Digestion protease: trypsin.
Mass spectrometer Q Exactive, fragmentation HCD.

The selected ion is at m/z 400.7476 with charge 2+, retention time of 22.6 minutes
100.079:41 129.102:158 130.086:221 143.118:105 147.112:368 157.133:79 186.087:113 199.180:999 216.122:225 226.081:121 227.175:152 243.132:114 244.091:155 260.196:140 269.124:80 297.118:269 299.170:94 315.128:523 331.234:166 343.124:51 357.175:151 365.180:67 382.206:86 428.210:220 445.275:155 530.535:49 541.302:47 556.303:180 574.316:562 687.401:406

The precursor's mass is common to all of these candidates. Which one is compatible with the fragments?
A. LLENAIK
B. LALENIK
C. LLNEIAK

Answer: A
b and y ions with a match: 8 for A, 4 for B and 5 for C.

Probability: 0.99
Annotation:
129.102,y1-H2O
130.086,y1-NH3
147.112,y1
186.087,NA internal
199.180,a2
226.081,EN-H2O internal
227.175,b2
243.132,LE internal
244.091,EN internal
260.196,y2
297.118,ENA-H2O internal
299.170,NAI internal
315.128,ENA internal
331.234,y3
357.175,LEN internal
428.210,LENA internal
445.275,y4
541.302,b5
556.303,y5-H2O
574.316,y5
687.401,y6